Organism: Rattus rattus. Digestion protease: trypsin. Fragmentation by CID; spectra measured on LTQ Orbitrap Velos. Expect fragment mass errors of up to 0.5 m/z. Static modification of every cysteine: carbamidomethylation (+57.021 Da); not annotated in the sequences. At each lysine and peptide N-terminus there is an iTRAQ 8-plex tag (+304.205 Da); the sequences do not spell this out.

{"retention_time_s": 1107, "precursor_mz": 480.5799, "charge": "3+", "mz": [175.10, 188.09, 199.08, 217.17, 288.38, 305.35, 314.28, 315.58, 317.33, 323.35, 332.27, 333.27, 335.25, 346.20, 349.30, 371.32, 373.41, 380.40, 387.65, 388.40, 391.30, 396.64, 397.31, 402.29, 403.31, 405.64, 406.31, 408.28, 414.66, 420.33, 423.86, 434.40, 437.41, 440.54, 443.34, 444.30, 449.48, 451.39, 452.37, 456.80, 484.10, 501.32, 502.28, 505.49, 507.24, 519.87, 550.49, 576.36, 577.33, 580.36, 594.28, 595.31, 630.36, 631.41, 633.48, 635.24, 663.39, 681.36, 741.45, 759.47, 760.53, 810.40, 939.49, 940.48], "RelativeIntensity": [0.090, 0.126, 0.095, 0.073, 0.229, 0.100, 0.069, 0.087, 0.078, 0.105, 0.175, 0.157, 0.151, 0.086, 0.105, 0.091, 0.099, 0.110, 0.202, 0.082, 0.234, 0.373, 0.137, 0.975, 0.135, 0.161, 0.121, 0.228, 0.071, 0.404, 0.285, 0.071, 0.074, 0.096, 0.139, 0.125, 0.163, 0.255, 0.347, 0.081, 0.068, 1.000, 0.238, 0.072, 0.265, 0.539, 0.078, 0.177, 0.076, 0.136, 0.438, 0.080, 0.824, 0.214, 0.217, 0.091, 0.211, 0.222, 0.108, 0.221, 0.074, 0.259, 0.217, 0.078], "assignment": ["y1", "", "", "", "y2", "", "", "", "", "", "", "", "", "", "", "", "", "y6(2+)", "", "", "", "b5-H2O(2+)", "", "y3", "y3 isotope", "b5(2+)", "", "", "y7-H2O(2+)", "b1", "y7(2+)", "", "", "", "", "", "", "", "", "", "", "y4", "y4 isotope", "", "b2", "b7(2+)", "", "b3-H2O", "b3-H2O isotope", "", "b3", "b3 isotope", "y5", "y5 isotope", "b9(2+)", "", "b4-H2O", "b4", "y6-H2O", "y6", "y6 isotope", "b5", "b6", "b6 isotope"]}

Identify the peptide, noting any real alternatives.
  DSSSEEVNLR 99%

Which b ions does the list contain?
b1, b2, b3, b4, b5, b6, b7 and b9.